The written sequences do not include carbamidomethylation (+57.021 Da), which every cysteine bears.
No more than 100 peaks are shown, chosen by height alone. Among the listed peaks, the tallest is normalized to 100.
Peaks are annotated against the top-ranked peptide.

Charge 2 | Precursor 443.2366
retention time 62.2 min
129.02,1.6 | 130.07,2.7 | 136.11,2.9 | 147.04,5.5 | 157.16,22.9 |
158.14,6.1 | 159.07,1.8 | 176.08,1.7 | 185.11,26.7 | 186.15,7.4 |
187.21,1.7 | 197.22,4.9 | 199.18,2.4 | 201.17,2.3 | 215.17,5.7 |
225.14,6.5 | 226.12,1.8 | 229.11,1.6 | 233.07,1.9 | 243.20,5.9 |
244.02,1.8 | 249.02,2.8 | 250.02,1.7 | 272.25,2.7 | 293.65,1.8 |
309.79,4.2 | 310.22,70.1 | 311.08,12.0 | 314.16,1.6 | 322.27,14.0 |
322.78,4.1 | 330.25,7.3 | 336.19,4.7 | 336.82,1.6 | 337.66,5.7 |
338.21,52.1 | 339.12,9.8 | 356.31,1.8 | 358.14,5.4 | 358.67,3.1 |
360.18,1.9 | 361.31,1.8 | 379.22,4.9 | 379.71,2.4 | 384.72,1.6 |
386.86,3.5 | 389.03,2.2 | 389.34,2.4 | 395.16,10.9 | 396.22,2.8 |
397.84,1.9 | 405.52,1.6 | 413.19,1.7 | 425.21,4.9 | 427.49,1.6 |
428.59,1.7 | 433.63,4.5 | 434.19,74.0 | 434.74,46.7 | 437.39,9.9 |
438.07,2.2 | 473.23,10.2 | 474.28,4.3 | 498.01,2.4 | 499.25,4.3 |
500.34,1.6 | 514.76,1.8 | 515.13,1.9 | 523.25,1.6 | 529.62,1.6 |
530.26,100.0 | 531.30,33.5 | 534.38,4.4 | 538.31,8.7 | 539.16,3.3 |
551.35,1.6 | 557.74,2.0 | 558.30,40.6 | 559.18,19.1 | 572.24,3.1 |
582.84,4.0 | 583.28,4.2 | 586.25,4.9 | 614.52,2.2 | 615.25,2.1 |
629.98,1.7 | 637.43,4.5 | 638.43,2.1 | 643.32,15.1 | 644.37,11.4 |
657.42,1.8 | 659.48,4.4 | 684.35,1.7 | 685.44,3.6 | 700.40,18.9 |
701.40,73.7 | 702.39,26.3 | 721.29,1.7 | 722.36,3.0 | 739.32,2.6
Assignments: y1 = 147.04, y2 = 310.22, y3 = 473.23, y4 = 530.26, y5 = 643.32, y5^2 = 322.27, b2 = 243.20, y1-NH3 = 130.07, b2-H2O = 225.14, b3-H2O = 338.21, b4-H2O = 395.16, b5-H2O = 558.30, a2 = 215.17, p-H2O^2 = 434.19, immonium Y = 136.11, b4-H2O isotope = 396.22, y3 isotope = 474.28, y4 isotope = 531.30, b5-H2O isotope = 559.18
Match: ELLGYYK [almost certain, 99%]
Mods: none; Elemental formula: C43H64N8O12; Monoisotopic mass: 884.4644 Da; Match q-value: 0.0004; Protein match: pyruvate dehydrogenase (acetyl-transferring) (AB1Y20_009857, A0AB34K396); Taxon: Prymnesium parvum; Neutral mass: 884.459 Da; Residues whose order the peaks leave open: E1-L2

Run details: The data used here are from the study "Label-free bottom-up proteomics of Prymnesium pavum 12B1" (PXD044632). The sample originates from Prymnesium parvum. The sample: strain: 12B1; material: lyophilized cell pellet; extract: tryptic peptides (urea/SDS lysate). The peptides result from digestion with trypsin. The instrument was Orbitrap Fusion, and the fragmentation method was CID. Fragment tolerance: 0.5 m/z.